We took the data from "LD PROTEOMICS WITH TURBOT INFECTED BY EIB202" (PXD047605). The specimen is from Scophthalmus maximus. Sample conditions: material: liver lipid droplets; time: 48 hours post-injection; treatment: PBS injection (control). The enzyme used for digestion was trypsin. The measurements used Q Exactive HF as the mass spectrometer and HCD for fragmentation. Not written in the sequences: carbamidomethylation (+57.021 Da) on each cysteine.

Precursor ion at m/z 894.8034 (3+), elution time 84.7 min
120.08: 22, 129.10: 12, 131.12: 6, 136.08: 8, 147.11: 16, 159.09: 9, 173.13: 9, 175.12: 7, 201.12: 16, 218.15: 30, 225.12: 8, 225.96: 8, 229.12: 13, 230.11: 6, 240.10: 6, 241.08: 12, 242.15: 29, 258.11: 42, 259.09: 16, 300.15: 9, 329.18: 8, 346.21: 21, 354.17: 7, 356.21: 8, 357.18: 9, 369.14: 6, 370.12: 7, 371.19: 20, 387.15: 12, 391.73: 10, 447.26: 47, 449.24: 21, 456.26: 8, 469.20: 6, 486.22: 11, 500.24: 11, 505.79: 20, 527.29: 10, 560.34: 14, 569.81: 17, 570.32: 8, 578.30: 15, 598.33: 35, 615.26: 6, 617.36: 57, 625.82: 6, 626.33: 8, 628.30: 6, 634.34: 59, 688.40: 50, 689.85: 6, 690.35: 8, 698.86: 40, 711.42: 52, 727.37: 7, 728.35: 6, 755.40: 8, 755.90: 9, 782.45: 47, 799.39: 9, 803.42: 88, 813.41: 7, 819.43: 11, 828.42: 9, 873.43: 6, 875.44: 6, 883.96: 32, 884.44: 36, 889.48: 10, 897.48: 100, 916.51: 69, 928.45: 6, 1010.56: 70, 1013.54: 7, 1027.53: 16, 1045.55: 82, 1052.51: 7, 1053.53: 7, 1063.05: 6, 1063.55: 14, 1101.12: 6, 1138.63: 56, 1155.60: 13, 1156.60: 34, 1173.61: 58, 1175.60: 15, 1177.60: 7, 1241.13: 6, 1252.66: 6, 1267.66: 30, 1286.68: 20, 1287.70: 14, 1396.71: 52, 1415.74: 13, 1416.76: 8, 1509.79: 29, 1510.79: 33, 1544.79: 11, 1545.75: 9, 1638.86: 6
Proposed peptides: {"RGLEAALADLQEELQELDAGLTQAK": "99%"}
Molecular formula: C114H192N32O42
Calculated mass: 2681.3872 Da
Error: +0.4 ppm
Share of listed intensity explained: 84%
Bonds covered: 21 of 24
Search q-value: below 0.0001
Observed mass: 2681.388 Da
Assigned peaks:
ion	m/z
y(1)-H2O+	129.10
y(1)+	147.11
y(2)-NH3+	201.12
y(2)+	218.15
DL internal	229.12
TQ internal	230.11
QE-H2O internal	240.10
EE-H2O internal	241.08
LQ internal	242.15
QE internal	258.11
EE internal	259.09
GLE internal	300.15
y(3)-NH3+	329.18
y(3)+	346.21
b(7)++	356.21
DLQ internal	357.18
QEE-H2O internal	369.14
LQE internal	371.19
QEE internal	387.15
b(8)++	391.73
y(4)+	447.26
b(9)++	449.24
b(4)+	456.26
DLQE internal	486.22
LQEE internal	500.24
b(10)++	505.79
b(5)+	527.29
y(5)+	560.34
b(11)++	569.81
y(11)-H2O++	578.30
b(6)+	598.33
y(6)+	617.36
b(12)-NH3++	625.82
b(12)-NH3++ iso1	626.33
b(12)++	634.34
y(7)+	688.40
b(13)-H2O++	689.85
b(13)-NH3++	690.35
b(13)++	698.86
b(7)+	711.42
b(14)++	755.40
b(14)++ iso1	755.90
b(8)+	782.45
y(8)+	803.42
b(15)++	819.43
y(15)-NH3++	828.42
b(16)-NH3++	875.44
b(16)++	883.96
b(9)+	897.48
y(9)+	916.51
b(10)+	1010.56
y(10)-H2O+	1027.53
y(10)+	1045.55
b(20)-NH3++	1053.53
b(11)+	1138.63
y(11)-H2O+	1155.60
y(11)-NH3+	1156.60
y(11)+	1173.61
b(12)+	1267.66
y(12)+	1286.68
b(13)+	1396.71
y(13)+	1415.74
b(14)+	1509.79
b(14)+ iso1	1510.79
y(14)+	1544.79